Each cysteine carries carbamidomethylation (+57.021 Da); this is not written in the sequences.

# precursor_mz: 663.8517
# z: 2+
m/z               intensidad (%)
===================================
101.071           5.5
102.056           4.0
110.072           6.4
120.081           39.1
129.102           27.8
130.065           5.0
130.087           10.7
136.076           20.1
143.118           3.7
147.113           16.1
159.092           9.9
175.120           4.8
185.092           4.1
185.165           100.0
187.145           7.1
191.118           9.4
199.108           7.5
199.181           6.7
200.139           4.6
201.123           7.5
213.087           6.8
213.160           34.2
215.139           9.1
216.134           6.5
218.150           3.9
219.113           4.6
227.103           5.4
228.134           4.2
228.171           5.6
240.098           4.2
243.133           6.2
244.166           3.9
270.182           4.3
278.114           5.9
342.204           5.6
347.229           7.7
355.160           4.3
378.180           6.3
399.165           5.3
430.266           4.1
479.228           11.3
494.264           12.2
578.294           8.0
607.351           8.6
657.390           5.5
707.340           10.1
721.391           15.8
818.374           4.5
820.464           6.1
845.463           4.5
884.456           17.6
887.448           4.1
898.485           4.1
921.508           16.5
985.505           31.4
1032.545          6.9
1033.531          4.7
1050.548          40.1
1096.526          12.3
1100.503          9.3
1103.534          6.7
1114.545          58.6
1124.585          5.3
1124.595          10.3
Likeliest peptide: VIETYNLM[+15.9949]SLK, 99%
Mods: oxidation on M8
Elemental formula: C59H99N13O19S
Theoretical neutral mass: 1325.6901 Da
From protein: Ribonucleoside-diphosphate reductase (SMACR_07771, A0A8S8ZNK6)
Position in protein: 186-196
Precursor neutral mass: 1325.689 Da
Residues the ladder does not order: V1-I2, S9-L10
Ions assigned: 102.056 [E immonium], 129.102 [y1-H2O], 130.087 [y1-NH3], 136.076 [Y immonium], 147.113 [y1], 185.165 [a2], 200.139 [int(NL-CO)], 201.123 [int(SL)], 213.160 [b2], 215.139 [int(IE-CO)], 228.134 [int(NL)], 243.133 [int(IE)], 278.114 [int(YN)], 342.204 [b3], 347.229 [y3], 430.266 [y4-CH4SO], 494.264 [y4], 607.351 [y5], 657.390 [y6-CH4SO], 721.391 [y6], 884.456 [y7], 921.508 [y8-CH4SO], 985.505 [y8], 1050.548 [y9-CH4SO], 1096.526 [y9-H2O], 1114.545 [y9]

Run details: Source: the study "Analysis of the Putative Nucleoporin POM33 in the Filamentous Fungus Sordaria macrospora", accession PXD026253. Sample: Sordaria macrospora. Sample conditions: material: mycelium; medium: biomalt maize medium (BMM), liquid; time: 3 days growth; extract: anti-TagRFP-T pulldown, in-gel tryptic digest. Digestion was done with trypsin. Tandem mass spectra were obtained on Q Exactive HF. The peak lists were processed by MaxQuant, which moves fragments of known charge to their 1+ m/z.